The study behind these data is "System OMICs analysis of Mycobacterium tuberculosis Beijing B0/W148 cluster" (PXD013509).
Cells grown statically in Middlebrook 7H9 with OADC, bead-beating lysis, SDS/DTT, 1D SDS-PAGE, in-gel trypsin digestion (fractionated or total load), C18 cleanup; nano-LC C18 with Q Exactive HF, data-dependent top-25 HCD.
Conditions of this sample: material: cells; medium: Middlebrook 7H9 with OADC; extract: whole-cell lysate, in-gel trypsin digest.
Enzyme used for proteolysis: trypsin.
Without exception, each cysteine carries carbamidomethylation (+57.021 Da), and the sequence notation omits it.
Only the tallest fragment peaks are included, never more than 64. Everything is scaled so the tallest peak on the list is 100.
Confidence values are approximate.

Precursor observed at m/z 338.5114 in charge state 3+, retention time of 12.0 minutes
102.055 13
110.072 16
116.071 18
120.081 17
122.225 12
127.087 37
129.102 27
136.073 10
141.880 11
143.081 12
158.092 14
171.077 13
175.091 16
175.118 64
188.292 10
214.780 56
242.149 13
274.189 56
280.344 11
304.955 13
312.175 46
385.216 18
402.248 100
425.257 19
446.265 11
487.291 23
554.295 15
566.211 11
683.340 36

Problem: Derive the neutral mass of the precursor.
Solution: 1012.512 Da, obtained as 3 × (m/z − 1.00728).

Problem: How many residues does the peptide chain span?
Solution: 8 residues in total.

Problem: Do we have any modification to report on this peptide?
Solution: No, none to report.

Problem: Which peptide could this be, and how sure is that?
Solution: KAMEELHR
Certainty: almost certain, 99%
Could also be: -

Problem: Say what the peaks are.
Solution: y1 at 175.118, y2 at 312.175, y3 at 425.257, y4 at 554.295, y5 at 683.340, y1-NH3 at 158.092, immonium E at 102.055, immonium H at 110.072